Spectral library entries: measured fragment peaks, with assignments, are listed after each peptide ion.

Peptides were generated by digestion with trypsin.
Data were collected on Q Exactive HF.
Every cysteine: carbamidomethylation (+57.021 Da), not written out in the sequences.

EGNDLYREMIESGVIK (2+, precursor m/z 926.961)
129.1024 90 y1-H2O
130.0651 15
130.0865 43 y1-NH3
136.0760 33 imm. Y
147.1128 78 y1
159.0918 10
169.1333 13
170.0603 10
175.1191 33
183.1493 12
185.1646 11 internal-VI-CO
197.1282 11
199.1805 10
202.0830 17 internal-ND-CO
213.1595 10 internal-VI
215.1391 11 internal-IE-CO
226.1182 13 internal-SGV-H2O
230.0770 14 internal-ND
233.1646 14
242.1859 15 y2-H2O
243.1327 9 internal-IE
244.1285 12 internal-SGV
244.1651 12
260.1969 98 y2
311.1720 10
315.1654 10
345.2143 6
359.2647 10 y3
369.2242 40
416.2879 18 y4
444.2924 13
503.3192 42 y5
554.7377 12 b9++
611.2822 17 b10++
612.2628 12
629.2868 6
632.3630 17 y6
675.8032 15 b11++
719.3984 38 y12++
738.8256 27 b13-H2O++
747.8346 16 b13++
806.3873 12
834.4145 28
835.4070 16
848.3868 11 b7
856.4004 6
860.5358 52
862.4250 19 y15++
862.9395 13
877.4169 19
909.4426 11
917.9558 100 precursor-H2O++
961.5856 22
978.4615 43
987.4453 14
1005.5263 6 y9
1007.4765 6
1008.4688 11
1011.9551 10
1013.4208 10
1021.5366 10
1022.5199 11
1038.4508 17
1039.4723 11
1075.5039 10
1077.5398 31
1080.5061 11
1089.4879 21
1090.4708 16 b9-H2O
1100.5172 12
1108.4701 30 b9
1124.6526 52
1146.0463 11
1161.6162 6 y10
1190.6145 12
1193.5635 9 a10
1195.5712 11
1203.5558 11 b10-H2O
1215.6526 11
1216.6470 11
1221.5563 32 b10
1223.7311 23
1224.7122 14
1307.6521 10 y11-NH3
1312.6901 10
1332.5874 9 b11-H2O
1339.7579 6
1350.6089 45 b11
1362.6548 9
1408.7939 10
1437.6498 11 b12
1476.6722 9
1494.6582 60 b13
1495.6415 29
1565.7323 39 a14
1575.7181 16 b14-H2O
1593.7275 93 b14
1678.8059 16 a15
1688.8301 9
1706.8123 40 b15
ID confidence: 99%